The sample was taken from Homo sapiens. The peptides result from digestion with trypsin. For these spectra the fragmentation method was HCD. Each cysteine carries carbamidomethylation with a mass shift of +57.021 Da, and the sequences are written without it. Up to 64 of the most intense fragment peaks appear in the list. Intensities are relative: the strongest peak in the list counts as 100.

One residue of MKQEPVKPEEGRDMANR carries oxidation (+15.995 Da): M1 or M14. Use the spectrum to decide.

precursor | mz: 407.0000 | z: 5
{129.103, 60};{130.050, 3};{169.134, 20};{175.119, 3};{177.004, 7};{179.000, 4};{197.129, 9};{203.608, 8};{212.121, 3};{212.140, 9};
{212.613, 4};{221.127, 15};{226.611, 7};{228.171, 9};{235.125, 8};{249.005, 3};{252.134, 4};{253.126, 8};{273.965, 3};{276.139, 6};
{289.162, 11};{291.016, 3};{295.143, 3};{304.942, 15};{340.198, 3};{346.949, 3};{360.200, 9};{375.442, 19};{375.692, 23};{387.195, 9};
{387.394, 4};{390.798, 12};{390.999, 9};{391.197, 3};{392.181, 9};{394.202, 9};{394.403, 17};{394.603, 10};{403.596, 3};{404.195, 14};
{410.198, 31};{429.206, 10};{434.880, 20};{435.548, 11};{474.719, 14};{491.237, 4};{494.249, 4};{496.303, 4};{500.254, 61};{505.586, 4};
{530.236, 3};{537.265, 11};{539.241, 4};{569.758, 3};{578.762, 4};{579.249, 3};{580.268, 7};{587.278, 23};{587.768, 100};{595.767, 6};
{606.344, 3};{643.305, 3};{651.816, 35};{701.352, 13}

The peptide is M[Oxidation]KQEPVKPEEGRDMANR; the site is M1. Ion evidence (y13 3+ at 500.254, y10 2+ at 587.768 and y11 2+ at 651.816) fits M1, not M14.

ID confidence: secure
Ions assigned: {"169.134": "internal PV-CO", "175.119": "y1", "197.129": "internal PV", "212.140": "b2-CH4SO", "228.171": "internal VK", "276.139": "b2", "289.162": "y2", "340.198": "b3-CH4SO", "360.200": "y3", "392.181": "y10 3+", "394.202": "p-CH4SO 5+", "394.403": "p-CH4SO 5+ isotope", "394.603": "p-CH4SO 5+ 2nd isotope", "403.596": "p-NH3 5+", "404.195": "b3", "410.198": "y7 2+", "434.880": "y11 3+", "474.719": "y8 2+", "491.237": "y4", "500.254": "y13 3+", "530.236": "y9-H2O 2+", "539.241": "y9 2+", "578.762": "y10-H2O 2+", "579.249": "y10-NH3 2+", "587.768": "y10 2+", "643.305": "y11-NH3 2+", "651.816": "y11 2+", "701.352": "y12 2+"}